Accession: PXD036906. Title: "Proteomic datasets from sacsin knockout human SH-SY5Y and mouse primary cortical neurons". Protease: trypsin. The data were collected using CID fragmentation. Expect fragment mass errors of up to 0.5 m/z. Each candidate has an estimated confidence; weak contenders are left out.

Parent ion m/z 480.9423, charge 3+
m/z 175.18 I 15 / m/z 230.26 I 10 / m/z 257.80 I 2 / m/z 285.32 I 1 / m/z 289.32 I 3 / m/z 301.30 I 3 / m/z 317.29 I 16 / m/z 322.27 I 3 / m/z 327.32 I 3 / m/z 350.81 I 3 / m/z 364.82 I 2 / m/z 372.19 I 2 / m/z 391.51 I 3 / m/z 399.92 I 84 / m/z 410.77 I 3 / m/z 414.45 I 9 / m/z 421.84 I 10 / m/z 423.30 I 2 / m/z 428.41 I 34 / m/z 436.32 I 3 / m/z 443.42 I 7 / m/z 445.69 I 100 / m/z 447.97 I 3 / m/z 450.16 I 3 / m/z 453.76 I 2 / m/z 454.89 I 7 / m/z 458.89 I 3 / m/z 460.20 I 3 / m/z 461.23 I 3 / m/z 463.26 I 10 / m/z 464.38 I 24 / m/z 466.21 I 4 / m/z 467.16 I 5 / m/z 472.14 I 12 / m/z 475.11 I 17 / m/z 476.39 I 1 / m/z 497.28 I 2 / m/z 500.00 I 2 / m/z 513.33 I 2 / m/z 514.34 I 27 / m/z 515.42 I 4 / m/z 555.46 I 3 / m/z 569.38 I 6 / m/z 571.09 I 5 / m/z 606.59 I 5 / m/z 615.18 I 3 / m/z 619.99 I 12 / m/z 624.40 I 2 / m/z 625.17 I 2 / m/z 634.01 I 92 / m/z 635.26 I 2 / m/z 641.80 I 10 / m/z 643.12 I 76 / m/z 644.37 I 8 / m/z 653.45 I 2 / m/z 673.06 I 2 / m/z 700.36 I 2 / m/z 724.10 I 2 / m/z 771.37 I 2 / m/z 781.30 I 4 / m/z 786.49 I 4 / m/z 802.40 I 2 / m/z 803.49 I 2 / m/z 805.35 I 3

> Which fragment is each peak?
[(634.01, "b11++"), (399.92, "y7++"), (514.34, "y4+ or b4+"), (464.38, "y8++ or b8++"), (475.11, "precursor-H2O+++"), (175.18, "y1+"), (443.42, "b3+"), (569.38, "b10++"), (350.81, "b6++"), (301.30, "b1+"), (653.45, "y5-NH3+"), (372.19, "b2+")]

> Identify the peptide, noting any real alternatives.
[TMT6plex]-AAAAEGARPLER 99%